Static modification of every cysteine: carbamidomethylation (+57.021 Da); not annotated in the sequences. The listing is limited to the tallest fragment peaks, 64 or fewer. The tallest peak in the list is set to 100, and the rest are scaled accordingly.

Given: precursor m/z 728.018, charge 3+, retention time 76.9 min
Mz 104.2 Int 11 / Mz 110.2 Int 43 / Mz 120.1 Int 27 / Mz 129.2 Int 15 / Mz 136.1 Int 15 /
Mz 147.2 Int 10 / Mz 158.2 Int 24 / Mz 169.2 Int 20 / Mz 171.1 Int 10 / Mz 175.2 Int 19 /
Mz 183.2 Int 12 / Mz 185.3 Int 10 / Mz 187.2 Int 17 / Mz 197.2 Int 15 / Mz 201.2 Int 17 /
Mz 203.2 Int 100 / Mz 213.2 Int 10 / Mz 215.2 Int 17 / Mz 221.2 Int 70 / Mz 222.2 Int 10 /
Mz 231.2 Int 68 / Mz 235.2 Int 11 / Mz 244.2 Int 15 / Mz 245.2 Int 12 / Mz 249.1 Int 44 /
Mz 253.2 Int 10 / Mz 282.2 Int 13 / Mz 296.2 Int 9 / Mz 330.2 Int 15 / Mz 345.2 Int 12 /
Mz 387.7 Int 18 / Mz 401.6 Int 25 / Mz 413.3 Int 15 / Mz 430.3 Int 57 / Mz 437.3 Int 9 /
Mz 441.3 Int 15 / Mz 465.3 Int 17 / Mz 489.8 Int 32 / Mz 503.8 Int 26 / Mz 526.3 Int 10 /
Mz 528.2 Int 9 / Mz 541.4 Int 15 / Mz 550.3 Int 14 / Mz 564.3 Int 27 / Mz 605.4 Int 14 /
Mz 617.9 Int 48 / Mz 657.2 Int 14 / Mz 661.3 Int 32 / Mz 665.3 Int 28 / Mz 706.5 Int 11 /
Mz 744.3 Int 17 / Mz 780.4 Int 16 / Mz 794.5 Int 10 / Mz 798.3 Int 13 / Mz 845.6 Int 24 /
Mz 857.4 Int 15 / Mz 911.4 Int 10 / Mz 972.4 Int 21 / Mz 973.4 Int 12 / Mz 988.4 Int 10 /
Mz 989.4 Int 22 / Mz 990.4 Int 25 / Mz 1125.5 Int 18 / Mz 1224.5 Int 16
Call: RFMDDHGFLDIETPM(+15.99)LTK (prob. 99%)
Modified residues: oxidation on M15
Explained intensity: 34%
Backbone bonds with an ion: 10 of 17
Order taken from the database: R1-D4, L9-D10, I11-E12, P14-M15, L16-T17
Fragment annotation: 104.2 imm(M) | 110.2 imm(H) | 120.1 imm(F) | 129.2 a(1) or y(1)-H2O | 147.2 y(1) | 231.2 y(2)-NH3 | 401.6 b(6)²⁺ | 430.3 b(7)²⁺ | 503.8 b(8)²⁺ | 550.3 b(4) | 605.4 y(5) | 617.9 b(10)²⁺ | 665.3 b(5) | 706.5 y(6) | 780.4 b(13)-H2O²⁺ | 911.4 b(15)²⁺ | 988.4 b(8)-H2O | 989.4 b(8)-NH3

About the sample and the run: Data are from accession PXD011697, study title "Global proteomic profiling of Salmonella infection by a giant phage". Sampled organism(s): Salmonella phage SPN3US. Sample conditions: material: cells; medium: M9CA medium with glucose. Proteolysis: trypsin. Note that the instrument was Orbitrap Fusion Lumos. Fragment m/z values are accurate only to about 0.5.